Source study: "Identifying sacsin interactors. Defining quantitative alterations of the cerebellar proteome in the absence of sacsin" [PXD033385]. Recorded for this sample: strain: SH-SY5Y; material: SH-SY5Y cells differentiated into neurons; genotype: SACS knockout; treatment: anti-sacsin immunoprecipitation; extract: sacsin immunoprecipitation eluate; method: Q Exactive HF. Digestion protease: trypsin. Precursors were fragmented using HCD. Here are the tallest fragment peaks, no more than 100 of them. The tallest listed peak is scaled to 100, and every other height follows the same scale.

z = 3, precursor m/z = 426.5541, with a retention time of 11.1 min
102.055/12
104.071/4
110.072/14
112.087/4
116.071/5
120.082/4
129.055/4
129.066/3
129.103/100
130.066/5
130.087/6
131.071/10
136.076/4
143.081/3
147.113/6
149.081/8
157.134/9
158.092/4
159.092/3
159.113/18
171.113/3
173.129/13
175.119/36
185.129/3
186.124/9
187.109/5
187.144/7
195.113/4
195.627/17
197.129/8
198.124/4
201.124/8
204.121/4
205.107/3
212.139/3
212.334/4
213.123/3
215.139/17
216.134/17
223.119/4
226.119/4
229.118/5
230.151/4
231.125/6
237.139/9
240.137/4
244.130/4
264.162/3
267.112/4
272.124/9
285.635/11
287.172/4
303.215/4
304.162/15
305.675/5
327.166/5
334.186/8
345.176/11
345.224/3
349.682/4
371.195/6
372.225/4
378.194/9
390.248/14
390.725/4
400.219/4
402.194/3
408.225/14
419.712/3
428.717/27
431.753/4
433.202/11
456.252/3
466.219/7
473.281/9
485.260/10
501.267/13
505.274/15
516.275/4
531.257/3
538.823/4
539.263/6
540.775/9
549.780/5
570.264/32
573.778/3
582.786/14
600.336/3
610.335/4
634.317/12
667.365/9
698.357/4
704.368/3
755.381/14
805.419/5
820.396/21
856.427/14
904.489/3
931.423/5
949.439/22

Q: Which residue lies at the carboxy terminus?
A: Arginine, i.e. R.

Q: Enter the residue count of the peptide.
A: The peptide has 10 residues.

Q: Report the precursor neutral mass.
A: Computed: 1276.640 Da. Method: (m/z − 1.00728) × 3.

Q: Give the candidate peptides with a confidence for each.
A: LSKEWEDSKR (99%)

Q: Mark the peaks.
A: 102.06 imm E; 112.09 imm R-NH3; 158.09 y1-NH3; 159.09 imm W; 173.13 a2; 175.12 y1; 195.63 y3^2; 201.12 b2; 303.22 y2; 378.19 b6-H2O^2; 390.25 y3; 466.22 y7-H2O^2; 505.27 y4; 531.26 int SKEW; 573.78 y9-H2O^2; 582.79 y9^2; 634.32 y5; 755.38 b6-H2O; 820.40 y6; 931.42 y7-H2O; 949.44 y7
Likely co-fragmented peptide: TKDGVVEITGKHEER, 4+, precursor 425.23. Ions: 230.15 b2; 304.16 y2; 345.18 b3; 433.20 y3; 501.27 b5; 570.26 y4; 600.34 b6; 698.36 y5; 856.43 y7